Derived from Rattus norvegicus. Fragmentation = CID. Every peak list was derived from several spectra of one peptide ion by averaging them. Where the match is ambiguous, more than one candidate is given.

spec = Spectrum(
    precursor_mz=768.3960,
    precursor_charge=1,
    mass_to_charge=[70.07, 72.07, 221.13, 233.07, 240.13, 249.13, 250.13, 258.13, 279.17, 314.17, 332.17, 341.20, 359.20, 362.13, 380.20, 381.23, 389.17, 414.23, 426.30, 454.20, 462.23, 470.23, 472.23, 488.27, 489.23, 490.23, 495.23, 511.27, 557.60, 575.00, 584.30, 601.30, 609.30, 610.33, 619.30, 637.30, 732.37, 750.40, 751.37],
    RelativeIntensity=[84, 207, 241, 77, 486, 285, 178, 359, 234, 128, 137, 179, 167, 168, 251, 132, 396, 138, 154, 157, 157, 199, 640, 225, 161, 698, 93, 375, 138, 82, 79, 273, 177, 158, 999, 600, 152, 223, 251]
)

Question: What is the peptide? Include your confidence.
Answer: GTVMTFL - 99%

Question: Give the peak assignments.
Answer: 279.17 = y2; 332.17 = int(TVM); 462.23 = a5; 472.23 = b5-H2O; 490.23 = b5; 511.27 = y4; 609.30 = a6; 610.33 = y5; 619.30 = b6-H2O; 637.30 = b6; 750.40 = p-H2O; 751.37 = p-NH3

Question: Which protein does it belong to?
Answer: D-dopachrome decarboxylase (Ddt, P80254), residues 112 to 118.

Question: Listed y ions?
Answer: y2, y4 and y5.

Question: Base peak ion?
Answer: m/z 619.30 = b6-H2O; the first 6 residues (GTVMTF), charge 1+ after loss of water.